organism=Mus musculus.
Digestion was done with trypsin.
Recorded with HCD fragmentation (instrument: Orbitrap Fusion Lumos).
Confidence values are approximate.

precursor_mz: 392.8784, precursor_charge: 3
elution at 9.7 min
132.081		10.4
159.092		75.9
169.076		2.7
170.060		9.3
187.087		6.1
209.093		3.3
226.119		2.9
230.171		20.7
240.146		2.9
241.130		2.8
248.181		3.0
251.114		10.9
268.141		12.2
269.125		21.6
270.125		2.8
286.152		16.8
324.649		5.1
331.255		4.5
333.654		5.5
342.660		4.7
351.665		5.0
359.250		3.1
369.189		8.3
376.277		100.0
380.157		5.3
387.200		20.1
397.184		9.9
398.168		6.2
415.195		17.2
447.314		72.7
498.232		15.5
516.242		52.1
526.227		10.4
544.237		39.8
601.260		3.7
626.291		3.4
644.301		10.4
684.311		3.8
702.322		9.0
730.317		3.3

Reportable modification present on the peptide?
Yes, it is modified: a TMT 6/10/11-plex tag on K7.

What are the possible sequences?
1) EREEWAK[+229.1629] [99%]

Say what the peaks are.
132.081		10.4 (?)
159.092		75.9 (Imm-W)
169.076		2.7 (?)
170.060		9.3 (?)
187.087		6.1 (?)
209.093		3.3 (?)
226.119		2.9 (?)
230.171		20.7 (intact tag)
240.146		2.9 (?)
241.130		2.8 (?)
248.181		3.0 (?)
251.114		10.9 (?)
268.141		12.2 (b2-H2O)
269.125		21.6 (b2-NH3)
270.125		2.8 (?)
286.152		16.8 (b2)
324.649		5.1 (?)
331.255		4.5 (?)
333.654		5.5 (?)
342.660		4.7 (?)
351.665		5.0 (?)
359.250		3.1 (y1-NH3)
369.189		8.3 (?)
376.277		100.0 (y1)
380.157		5.3 (?)
387.200		20.1 (precursor-NH3^3)
397.184		9.9 (b3-H2O)
398.168		6.2 (b3-NH3)
415.195		17.2 (b3)
447.314		72.7 (y2)
498.232		15.5 (?)
516.242		52.1 (a4)
526.227		10.4 (b4-H2O)
544.237		39.8 (b4)
601.260		3.7 (?)
626.291		3.4 (?)
644.301		10.4 (?)
684.311		3.8 (?)
702.322		9.0 (a5)
730.317		3.3 (b5)

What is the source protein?
Cytochrome b-c1 complex subunit 7 (Uqcrb, Q9D855), residues 104 to 110.

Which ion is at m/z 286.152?
The identity of the m/z 286.152 peak is b2: the first 2 residues (ER), charge 1+.

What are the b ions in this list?
b2, b3, b4 and b5.

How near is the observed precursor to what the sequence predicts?
-0.3 ppm, based on a calculated m/z of 392.8785.